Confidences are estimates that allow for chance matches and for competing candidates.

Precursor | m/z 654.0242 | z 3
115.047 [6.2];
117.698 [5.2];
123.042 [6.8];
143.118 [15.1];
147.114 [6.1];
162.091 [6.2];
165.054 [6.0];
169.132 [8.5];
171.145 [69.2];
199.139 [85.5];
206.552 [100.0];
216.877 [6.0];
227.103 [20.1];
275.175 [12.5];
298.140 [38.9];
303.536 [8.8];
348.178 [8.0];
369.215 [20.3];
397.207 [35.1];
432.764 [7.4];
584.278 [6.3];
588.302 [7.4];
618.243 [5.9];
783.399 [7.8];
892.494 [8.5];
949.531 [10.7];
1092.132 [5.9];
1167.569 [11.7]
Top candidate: VVVPEAVVAEIEHQANAGK, highly likely, 90%
Mods: none; Chemical formula: C86H142N24O28; Theoretical neutral mass: 1959.0425 Da; Error: +4.2 ppm; Measured neutral mass: 1959.051 Da; Residues the ladder does not order: V1-P4, E5-V8, A9-H13, Q14-N16, A17-G18
Ion assignments: 147.114 = y1; 275.175 = y3; 588.302 = y6; 1167.569 = y11; 783.399 = y15^2

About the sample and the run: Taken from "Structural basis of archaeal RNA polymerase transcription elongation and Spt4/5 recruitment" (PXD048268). Biological source: Pyrococcus furiosus. Experimental condition: material: His-tag affinity eluate from cell lysate; genotype: His-tagged rpoD (RNA polymerase subunit D); treatment: pulldown bait: His-tagged RNA polymerase; time: 12 hours growth; medium: half-strength SME with yeast extract, peptone, pyruvate; setting: 95 °C, anaerobic. Digestion of the proteins employed trypsin. Mass spectrometer used: Q Exactive HF.